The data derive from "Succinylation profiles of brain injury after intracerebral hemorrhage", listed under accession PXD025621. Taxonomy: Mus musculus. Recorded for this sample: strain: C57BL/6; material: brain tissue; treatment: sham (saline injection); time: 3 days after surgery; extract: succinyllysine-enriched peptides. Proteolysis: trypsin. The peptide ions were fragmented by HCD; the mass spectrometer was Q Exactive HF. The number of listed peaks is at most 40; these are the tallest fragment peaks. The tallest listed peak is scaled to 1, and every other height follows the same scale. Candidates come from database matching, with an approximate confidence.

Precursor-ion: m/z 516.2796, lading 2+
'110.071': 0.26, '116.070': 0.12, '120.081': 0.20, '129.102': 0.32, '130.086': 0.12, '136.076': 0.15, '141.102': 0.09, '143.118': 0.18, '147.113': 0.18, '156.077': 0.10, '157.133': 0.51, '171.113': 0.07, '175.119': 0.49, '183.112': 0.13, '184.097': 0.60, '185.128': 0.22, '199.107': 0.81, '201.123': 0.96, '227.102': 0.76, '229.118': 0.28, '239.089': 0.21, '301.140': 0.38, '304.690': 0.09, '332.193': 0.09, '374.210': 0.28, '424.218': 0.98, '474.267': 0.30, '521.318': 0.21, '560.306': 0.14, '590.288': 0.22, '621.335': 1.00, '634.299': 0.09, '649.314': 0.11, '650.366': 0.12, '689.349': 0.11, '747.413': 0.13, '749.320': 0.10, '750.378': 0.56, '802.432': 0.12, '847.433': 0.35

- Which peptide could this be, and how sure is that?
  LAPEFAK[Succinyl]R, probability 99%

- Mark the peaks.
  175.119: y1, 474.267: y3, 621.335: y4, 750.378: y5, 847.433: y6, 424.218: y6++, 185.128: b2, 157.133: a2, 120.081: imm F

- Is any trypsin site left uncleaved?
  No site was missed.

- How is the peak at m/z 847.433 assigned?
  Ion: y6. m/z: 847.433. Corresponds to the last 6 residues (PEFAKR), charge 1+.

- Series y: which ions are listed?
  y1, y3, y4, y5 and y6.